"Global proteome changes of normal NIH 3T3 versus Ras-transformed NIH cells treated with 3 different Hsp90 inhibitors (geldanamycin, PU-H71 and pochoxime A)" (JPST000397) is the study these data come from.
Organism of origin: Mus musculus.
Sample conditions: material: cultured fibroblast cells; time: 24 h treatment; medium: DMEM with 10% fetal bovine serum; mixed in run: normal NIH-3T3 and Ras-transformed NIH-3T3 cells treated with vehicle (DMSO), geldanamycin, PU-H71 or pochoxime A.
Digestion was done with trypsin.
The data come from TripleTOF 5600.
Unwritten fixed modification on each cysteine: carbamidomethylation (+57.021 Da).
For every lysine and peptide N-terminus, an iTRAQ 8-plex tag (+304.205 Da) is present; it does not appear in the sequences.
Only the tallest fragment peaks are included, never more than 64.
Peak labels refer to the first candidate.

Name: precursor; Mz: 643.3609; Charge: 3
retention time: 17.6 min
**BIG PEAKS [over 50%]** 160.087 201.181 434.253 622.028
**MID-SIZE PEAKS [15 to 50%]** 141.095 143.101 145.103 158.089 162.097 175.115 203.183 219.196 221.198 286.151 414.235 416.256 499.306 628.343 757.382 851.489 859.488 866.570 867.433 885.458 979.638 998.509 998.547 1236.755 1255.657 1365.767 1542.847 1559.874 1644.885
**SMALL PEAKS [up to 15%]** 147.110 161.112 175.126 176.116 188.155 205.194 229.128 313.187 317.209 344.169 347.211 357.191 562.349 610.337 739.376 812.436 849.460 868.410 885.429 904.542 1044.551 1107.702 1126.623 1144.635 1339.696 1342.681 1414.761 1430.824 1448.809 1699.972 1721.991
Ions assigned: {"y2-NH3": 286.151, "y3": 416.256, "b1": 434.253, "parent-CH4SO(3+)": 622.028, "y5-CH4SO": 628.343, "y6-CH4SO": 757.382, "b2": 866.570, "b3": 979.638, "b4": 1107.702, "b5": 1236.755, "b6": 1365.767, "y9-CH4SO": 1430.824, "b7-CH4SO": 1448.809}
Matches: {"EKLQEEM[Oxidation]LQR": "99%"}
Mods: oxidation on M7; Molecular formula: C68[13C]14H142N22[15N]2O26S; Matched intensity: 27%; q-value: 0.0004; Taxon: Mus musculus; Observed mass: 1927.061 Da; Order taken from the database: L8-R10